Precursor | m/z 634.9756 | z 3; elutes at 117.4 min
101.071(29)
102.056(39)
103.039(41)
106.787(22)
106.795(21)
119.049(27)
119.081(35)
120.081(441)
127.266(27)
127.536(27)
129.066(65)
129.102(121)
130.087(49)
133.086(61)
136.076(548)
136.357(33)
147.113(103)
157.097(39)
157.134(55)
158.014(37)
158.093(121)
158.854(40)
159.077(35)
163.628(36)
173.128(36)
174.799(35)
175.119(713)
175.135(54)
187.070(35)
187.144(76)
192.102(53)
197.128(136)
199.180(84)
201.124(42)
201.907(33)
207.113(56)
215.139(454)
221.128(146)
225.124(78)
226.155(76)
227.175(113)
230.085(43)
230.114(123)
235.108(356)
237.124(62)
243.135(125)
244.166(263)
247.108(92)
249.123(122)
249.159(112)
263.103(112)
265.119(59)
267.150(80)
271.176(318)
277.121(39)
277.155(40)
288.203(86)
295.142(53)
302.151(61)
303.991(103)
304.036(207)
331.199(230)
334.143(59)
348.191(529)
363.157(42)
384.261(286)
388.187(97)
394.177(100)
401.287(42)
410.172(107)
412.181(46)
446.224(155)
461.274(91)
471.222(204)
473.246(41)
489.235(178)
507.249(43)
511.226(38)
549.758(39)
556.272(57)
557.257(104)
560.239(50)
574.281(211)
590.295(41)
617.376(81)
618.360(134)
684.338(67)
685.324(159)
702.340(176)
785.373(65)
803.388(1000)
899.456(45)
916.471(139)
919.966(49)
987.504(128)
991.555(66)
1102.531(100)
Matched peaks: 101.071: immonium Q, 102.056: a1, 120.081: immonium F, 129.102: y1-H2O, 130.087: y1-NH3, 136.076: immonium Y, 147.113: y1, 157.097: y3-H2O^2, 159.077: internal DA-CO, 187.070: internal DA, 215.139: a2, 221.128: internal TF-CO, 225.124: b2-H2O, 226.155: y2-H2O, 230.114: internal TQ, 235.108: internal FD-CO, 237.124: internal YT-CO, 243.135: b2, 244.166: y2, 247.108: internal YT-H2O, 249.123: internal TF, 249.159: internal IY-CO, 263.103: internal FD, 265.119: internal YT, 267.150: internal FF-CO, 277.155: internal IY, 295.142: internal FF, 331.199: y3, 388.187: b3-H2O, 410.172: internal FFD, 446.224: y4, 489.235: b4-H2O, 507.249: b4, 556.272: y5-H2O, 557.257: y5-NH3, 574.281: y5, 684.338: y6-H2O, 685.324: y6-NH3, 702.340: y6, 785.373: y7-H2O, 803.388: y7, 899.456: y8-NH3, 916.471: y8, 987.504: y9, 1102.531: y10
Suggested sequence: EIYTFFDAITQQDSPK
ID confidence: very strong
Competing matches: none
Elemental formula: C87H127N19O29
Theoretical neutral mass: 1901.9047 Da
Mass error: +0.1 ppm
Bond coverage: 12 of 15
Observed mass: 1901.905 Da
Order not fixed by the main ion series: E1-I2, Y3-T4

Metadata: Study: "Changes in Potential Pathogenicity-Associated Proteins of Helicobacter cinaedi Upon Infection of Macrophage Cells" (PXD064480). The sample comes from Helicobacter cinaedi CCUG 18818 = ATCC BAA-847. Conditions of this sample: strain: ATCC BAA-847. Digestion: trypsin. Analysis was carried out on Q Exactive HF.